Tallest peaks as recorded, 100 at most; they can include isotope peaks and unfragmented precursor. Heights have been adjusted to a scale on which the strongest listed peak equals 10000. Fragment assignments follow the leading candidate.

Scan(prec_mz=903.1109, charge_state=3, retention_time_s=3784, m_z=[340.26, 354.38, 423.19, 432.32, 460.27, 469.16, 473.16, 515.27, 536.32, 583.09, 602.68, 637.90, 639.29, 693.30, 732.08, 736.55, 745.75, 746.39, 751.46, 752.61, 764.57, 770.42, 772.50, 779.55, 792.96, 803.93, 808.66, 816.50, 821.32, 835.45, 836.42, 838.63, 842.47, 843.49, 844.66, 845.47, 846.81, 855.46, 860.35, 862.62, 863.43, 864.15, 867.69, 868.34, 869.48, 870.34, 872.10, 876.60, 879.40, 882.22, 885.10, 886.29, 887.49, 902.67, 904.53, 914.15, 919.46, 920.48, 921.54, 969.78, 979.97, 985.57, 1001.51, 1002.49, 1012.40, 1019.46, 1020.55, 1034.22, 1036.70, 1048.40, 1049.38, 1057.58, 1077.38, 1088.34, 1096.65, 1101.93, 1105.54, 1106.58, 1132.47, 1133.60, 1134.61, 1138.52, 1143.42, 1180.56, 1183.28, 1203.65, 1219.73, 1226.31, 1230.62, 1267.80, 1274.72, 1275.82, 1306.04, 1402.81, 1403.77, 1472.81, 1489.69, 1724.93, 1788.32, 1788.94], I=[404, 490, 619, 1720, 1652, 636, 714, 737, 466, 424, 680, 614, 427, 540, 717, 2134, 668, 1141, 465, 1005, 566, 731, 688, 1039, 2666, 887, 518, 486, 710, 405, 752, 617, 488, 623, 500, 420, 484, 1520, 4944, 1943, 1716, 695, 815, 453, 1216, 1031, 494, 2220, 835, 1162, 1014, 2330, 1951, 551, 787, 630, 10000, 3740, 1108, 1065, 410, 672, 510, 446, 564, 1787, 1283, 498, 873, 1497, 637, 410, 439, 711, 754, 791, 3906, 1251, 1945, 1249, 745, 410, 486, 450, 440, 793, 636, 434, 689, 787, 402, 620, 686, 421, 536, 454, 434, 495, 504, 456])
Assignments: y3 = 423.19, b8++ = 432.32, y8++ = 460.27, y4 = 536.32, b13++ = 637.90, b6 = 693.30, b15-H2O++ = 736.55, b7-H2O = 746.39, y15-H2O++ = 779.55, b16-H2O++ = 792.96, y8 = 919.46, b10-H2O = 1001.51, b10 = 1019.46, b10 M+1 = 1020.55, y9 = 1048.40, y9 M+1 = 1049.38, y10 = 1105.54, y10 M+1 = 1106.58, b11 = 1132.47, b11 M+1 = 1133.60, b12 = 1203.65, b13 = 1274.72, b14 = 1402.81, b15 = 1489.69, b18 = 1788.94
Putative peptide: MVEM(+15.99)GEAVGVIAAQSIGEPGTQLTM(+15.99)R
Conf.: medium
Runners-up: M(+15.99)VEMGEAVGVIAAQSIGEPGTQLTM(+15.99)R, very low
The doubt is over which residue is modified.
Precursor neutral mass: 2706.311 Da

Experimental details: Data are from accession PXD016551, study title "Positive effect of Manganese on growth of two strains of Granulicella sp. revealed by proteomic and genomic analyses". Biological source: Granulicella sp. Recorded for this sample: strain: 5B5; genome: CP046444; material: cells (cytosolic protein extract); time: day 4 of growth; medium: PSYL5 medium. Peptides were produced with trypsin as the protease. Setup: LTQ Orbitrap Velos, CID. Fragment m/z values are accurate only to about 0.5.